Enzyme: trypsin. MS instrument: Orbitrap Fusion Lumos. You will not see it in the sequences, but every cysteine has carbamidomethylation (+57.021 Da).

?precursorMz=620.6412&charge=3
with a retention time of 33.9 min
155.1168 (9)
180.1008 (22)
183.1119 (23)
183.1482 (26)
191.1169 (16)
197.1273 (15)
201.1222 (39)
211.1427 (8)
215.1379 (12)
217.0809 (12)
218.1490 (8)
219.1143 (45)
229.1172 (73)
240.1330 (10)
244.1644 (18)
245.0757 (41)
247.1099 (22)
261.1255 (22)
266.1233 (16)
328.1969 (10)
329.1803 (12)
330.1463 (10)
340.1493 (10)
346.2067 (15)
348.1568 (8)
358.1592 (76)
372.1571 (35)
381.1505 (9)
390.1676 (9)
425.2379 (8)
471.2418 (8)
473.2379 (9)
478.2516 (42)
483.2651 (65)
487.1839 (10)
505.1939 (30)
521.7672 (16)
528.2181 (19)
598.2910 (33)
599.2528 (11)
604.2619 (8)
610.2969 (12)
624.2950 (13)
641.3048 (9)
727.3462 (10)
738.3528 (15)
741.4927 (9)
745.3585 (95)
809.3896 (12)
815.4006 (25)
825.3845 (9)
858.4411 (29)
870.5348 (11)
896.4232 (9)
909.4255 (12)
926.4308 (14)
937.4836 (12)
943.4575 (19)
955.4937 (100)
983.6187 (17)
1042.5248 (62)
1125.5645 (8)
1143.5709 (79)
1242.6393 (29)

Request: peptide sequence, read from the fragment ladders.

The precursor sits at m/z 620.6412 with charge 3+, so the neutral mass is 1858.902 Da.

Series: y; read from: C-terminus; start: water plus a proton (19.018):
y2 218.1490: +199.1312 = a mass that would fit A + K
y3 346.2067: +128.0577 = Q
y4 483.2651: +137.0584 = H
y5 598.2910: +115.0259 = D
y6 745.3585: +147.0675 = F
y7 858.4411: +113.0826 = L/I
y8 955.4937: +97.0526 = P
y9 1042.5248: +87.0311 = S
y10 1143.5709: +101.0461 = T
y11 1242.6393: +99.0684 = V
Delta (MH+ - last y): 617.27 = an unread stretch

b ions: N-terminus first, starting mass one proton (1.007):
b2 229.1172: +228.1099 = a mass that would fit D + L/I, or E + V, or M + P
b3 358.1592: +129.0420 = E
b4 471.2418: +113.0826 = L/I

b 471.2418 plus y 1242.6393 differs from the neutral mass plus two protons by 147.04 = M(+15.99)

Together the steps give [228.1099 Da]ELM[Oxidation]VTSPLFDHQ[199.1312 Da], with each open stretch written as its mass. L stands for leucine or isoleucine, which have the same mass.

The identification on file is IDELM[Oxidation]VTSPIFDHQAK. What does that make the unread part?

The gap of 228.1099 is ID, calculated 228.111.
The gap of 199.1312 is AK, calculated 199.132.
Calculated mass 1858.914 Da; observed 1858.902 Da.

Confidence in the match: near certain, 99%
Assignments: 183.1482 -> internal-PI-CO, 201.1222 -> a2+, 211.1427 -> internal-PI, 217.0809 -> internal-DE-CO, 218.1490 -> y2+, 219.1143 -> internal-M[Oxidation]V-CO, 229.1172 -> b2+, 245.0757 -> internal-DE, 247.1099 -> internal-M[Oxidation]V, 261.1255 -> internal-LM[Oxidation], 266.1233 -> internal-HQ, 328.1969 -> y3-H2O+, 329.1803 -> y3-NH3+, 330.1463 -> internal-M[Oxidation]VT-H2O, 340.1493 -> b3-H2O+, 346.2067 -> y3+, 348.1568 -> internal-M[Oxidation]VT, 358.1592 -> b3+, 372.1571 -> internal-ELM[Oxidation]-H2O, 381.1505 -> internal-DHQ, 390.1676 -> internal-ELM[Oxidation], 471.2418 -> b4+, 473.2379 -> internal-PIFD, 478.2516 -> y8++, 483.2651 -> y4+, 505.1939 -> internal-DELM[Oxidation], 521.7672 -> y9++, 528.2181 -> internal-FDHQ, 598.2910 -> y5+, 610.2969 -> internal-PIFDH, 727.3462 -> y6-H2O+, 738.3528 -> internal-PIFDHQ, 745.3585 -> y6+, 858.4411 -> y7+, 937.4836 -> y8-H2O+, 955.4937 -> y8+, 1042.5248 -> y9+, 1125.5645 -> y10-H2O+, 1143.5709 -> y10+, 1242.6393 -> y11+